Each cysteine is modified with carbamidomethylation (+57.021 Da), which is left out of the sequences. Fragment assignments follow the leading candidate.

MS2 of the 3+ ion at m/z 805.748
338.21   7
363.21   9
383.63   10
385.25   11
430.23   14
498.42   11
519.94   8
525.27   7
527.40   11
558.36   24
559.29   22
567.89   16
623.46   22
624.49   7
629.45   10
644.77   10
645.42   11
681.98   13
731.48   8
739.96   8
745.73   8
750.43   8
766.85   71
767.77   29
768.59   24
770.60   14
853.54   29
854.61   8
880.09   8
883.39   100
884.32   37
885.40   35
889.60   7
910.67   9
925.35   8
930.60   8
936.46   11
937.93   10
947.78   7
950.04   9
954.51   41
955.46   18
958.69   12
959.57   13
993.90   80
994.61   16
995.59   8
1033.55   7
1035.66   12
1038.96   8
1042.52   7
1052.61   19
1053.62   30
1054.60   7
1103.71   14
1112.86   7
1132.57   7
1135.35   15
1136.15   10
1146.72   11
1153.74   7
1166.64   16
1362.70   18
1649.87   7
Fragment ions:
y4: 430.23
y6: 629.45
y8: 853.54
y9: 954.51
y10: 1053.62
y10²⁺: 527.40
y15²⁺: 766.85
y18³⁺: 644.77
b7: 883.39
b12: 1362.70
b12²⁺: 681.98
b13²⁺: 731.48
b15: 1649.87
b18²⁺: 993.90
b19²⁺: 1042.52
b21²⁺: 1135.35
y9-H2O: 936.46
y10-H2O: 1035.66
y11-H2O²⁺: 567.89
b6-H2O: 750.43
b10-H2O: 1146.72
b5-NH3 or b11-H2O²⁺: 623.46
y8 isotope: 854.61
b7 isotope: 884.32
y9 isotope: 955.46
y10 isotope: 1054.60
First choice: [Formyl]-NILDRQDPPSVVVTSHQAPGEK (prob. 40%); or other (prob. 60%)

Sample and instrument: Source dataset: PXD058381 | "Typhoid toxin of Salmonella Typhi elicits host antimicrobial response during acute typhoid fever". Sample from Homo sapiens. The peptides come from proteins digested with trypsin. Precursors were fragmented using CID; instrument: LTQ Orbitrap Elite. Fragment m/z values are accurate only to about 0.5.